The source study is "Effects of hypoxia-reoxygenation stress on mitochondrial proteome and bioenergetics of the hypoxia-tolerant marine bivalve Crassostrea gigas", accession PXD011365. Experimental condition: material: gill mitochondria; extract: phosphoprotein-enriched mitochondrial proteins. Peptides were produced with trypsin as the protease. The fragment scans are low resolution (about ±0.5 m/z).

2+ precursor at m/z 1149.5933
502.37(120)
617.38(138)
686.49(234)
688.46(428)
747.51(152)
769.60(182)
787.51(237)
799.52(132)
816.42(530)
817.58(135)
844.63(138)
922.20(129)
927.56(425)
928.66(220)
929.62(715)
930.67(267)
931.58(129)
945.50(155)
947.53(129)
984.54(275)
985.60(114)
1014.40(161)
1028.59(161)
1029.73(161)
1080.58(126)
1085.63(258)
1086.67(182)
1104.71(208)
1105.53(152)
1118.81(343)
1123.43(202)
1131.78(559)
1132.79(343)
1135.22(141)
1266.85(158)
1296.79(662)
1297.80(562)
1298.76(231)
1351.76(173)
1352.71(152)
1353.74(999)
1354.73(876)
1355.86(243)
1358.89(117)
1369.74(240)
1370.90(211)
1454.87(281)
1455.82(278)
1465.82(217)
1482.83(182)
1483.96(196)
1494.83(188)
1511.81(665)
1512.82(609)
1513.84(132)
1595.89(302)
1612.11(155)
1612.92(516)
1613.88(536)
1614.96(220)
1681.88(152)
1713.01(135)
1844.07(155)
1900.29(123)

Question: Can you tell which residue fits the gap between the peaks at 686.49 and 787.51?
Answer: Spacing 101.02 -> threonine (T), residue mass 101.05.

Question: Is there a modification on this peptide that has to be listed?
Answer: No modification to report.

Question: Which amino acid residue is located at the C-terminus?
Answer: R (arginine).

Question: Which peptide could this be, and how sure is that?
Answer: GVDLAMVTGTGPNGVIQADDVLR, probability 99%

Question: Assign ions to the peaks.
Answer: 1353.74 (y13) | 1354.73 (y13 isotope) | 929.62 (y8) | 1511.81 (y15) | 1296.79 (y12) | 1512.82 (y15 isotope) | 1297.80 (y12 isotope) | 1613.88 (y16 isotope) | 816.42 (y7) | 1612.92 (y16) | 688.46 (y6) | 927.56 (b10-H2O) | 1595.89 (y16-NH3) | 1454.87 (y14) | 1455.82 (y14 isotope) | 984.54 (b11-H2O) | 930.67 (y8 isotope) | 1085.63 (y10) | 1369.74 (b15) | 787.51 (b8) | 686.49 (b7) | 928.66 (b10-H2O isotope) | 1465.82 (b16-NH3) | 1370.90 (b15 isotope) | 1483.96 (b16 isotope) | 1494.83 (y15-NH3) | 769.60 (b8-H2O) | 1086.67 (y10 isotope) | 1482.83 (b16) | 1351.76 (b15-H2O) | 1014.40 (y20++) | 1028.59 (y9) | 945.50 (b10) | 747.51 (y15-H2O++) | 1681.88 (b18) | 617.38 (y5) | 844.63 (b9) | 817.58 (y7 isotope) | 799.52 (y7-NH3) | 922.20 (y18++) | 502.37 (y4) | 985.60 (b11-H2O isotope)

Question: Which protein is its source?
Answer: Acetyltransferase component of pyruvate dehydrogenase complex (A0A8W8MV80), residues 274 to 296; it is shared, with other genes numbering 2.